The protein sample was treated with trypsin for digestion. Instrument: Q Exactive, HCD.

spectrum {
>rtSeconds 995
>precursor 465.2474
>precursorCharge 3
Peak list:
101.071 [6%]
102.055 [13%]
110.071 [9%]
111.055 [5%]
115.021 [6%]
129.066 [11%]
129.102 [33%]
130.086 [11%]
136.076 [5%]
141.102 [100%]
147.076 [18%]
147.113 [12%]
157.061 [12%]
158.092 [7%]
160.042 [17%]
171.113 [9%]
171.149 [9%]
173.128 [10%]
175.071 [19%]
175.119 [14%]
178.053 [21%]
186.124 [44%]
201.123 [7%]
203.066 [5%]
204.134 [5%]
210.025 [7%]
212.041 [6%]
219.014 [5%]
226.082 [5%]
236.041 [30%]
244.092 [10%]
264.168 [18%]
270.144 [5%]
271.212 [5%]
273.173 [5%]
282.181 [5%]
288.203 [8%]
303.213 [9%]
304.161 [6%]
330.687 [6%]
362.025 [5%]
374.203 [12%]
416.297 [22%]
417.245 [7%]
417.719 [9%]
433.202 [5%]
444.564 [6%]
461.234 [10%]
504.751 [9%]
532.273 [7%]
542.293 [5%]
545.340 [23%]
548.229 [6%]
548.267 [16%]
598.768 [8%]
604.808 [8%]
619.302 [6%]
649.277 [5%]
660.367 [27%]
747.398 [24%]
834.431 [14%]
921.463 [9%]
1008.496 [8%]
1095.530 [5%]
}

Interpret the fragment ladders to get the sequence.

Precursor m/z = 465.2474, charge = 3+, neutral mass = 1392.720 Da.

Take water plus a proton (19.018) as the start and read the y series from the C-terminus:
y1 147.113: +128.095 = K
y2 303.213: +156.100 = R
y3 416.297: +113.084 = L/I
y4 545.340: +129.043 = E
y5 660.367: +115.027 = D
y6 747.398: +87.031 = S
y7 834.431: +87.033 = S
y8 921.463: +87.032 = S
y9 1008.496: +87.033 = S
y10 1095.530: +87.034 = S
From the final y ion to the full peptide (MH+): 298.20 = a gap of unknown composition

Result: [gap 298.20]SSSSSDELRK, incomplete where a mass is shown. Mass does not tell L from I, so L stands for either.

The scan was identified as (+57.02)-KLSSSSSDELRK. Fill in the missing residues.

- (+57.02)-KL: calculated 298.200, observed 298.20
The whole peptide comes to 1392.721 Da, against 1392.720 measured.

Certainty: 0.85
Identified fragments: {"Imm-E": 102.06, "y(1)-H2O": 129.10, "y(1)-NH3": 130.09, "b(2)-H2O²⁺": 141.10, "int(SS-CO)": 147.08, "y(1)": 147.11, "int(SS-H2O)": 157.06, "int(LS-CO)": 173.13, "int(SS)": 175.07, "b(1)": 186.12, "int(LS)": 201.12, "int(SD)": 203.07, "y(4)-H2O²⁺": 264.17, "a(2)": 271.21, "y(4)²⁺": 273.17, "b(2)-NH3": 282.18, "y(2)": 303.21, "y(5)²⁺": 330.69, "y(6)²⁺": 374.20, "y(3)": 416.30, "y(7)²⁺": 417.72, "y(8)²⁺": 461.23, "y(9)²⁺": 504.75, "b(5)-H2O": 542.29, "y(4)": 545.34, "y(10)²⁺": 548.27, "y(11)²⁺": 604.81, "y(5)": 660.37, "y(6)": 747.40, "y(7)": 834.43, "y(8)": 921.46, "y(9)": 1008.50, "y(10)": 1095.53}